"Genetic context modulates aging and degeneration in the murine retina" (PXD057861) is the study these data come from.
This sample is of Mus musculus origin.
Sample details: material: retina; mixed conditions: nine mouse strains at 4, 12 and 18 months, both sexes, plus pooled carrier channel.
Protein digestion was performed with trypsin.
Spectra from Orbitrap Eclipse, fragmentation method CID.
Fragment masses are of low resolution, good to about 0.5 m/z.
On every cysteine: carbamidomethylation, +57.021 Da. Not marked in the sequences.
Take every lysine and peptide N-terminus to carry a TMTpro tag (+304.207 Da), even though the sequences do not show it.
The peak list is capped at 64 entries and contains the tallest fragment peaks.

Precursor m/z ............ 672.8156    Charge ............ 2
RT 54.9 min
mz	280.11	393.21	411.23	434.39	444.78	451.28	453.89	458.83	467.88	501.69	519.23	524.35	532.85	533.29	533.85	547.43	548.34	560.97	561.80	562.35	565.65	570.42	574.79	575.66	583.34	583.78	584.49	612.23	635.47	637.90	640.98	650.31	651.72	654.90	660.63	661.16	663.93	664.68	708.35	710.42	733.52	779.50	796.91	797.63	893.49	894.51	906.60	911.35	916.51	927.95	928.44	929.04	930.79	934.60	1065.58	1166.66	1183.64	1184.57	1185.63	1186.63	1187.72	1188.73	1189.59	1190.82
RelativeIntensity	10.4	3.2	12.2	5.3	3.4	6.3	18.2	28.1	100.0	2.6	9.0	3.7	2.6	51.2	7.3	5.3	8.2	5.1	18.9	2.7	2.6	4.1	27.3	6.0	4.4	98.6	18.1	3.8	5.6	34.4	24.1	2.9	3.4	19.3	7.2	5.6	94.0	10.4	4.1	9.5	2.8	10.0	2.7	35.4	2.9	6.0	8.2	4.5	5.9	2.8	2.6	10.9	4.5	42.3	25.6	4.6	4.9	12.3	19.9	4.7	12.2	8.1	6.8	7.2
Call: EIYSHMTC (high, 99%)
Elemental formula: C51[13C]7H90N12[15N]2O18S2
Precursor mass error: -0.6 ppm
Explained intensity: 58%
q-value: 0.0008
Precursor neutral mass: 1343.617 Da
Residues whose order the peaks leave open: none
Marked peaks:
| m/z | ion |
|---|---|
| 280.11 | y2 |
| 393.21 | y3-H2O |
| 411.23 | y3 |
| 434.39 | b1 |
| 467.88 | b5²⁺ |
| 533.29 | b6²⁺ |
| 547.43 | b2 |
| 548.34 | y4 |
| 583.78 | b7²⁺ |
| 663.93 | prec-H2O²⁺ |
| 664.68 | prec-NH3²⁺ |
| 710.42 | b3 |
| 779.50 | b4-H2O |
| 797.63 | b4 |
| 893.49 | y7-H2O |
| 906.60 | a5 |
| 911.35 | y7 |
| 916.51 | b5-H2O |
| 934.60 | b5 |
| 1065.58 | b6 |
| 1166.66 | b7 |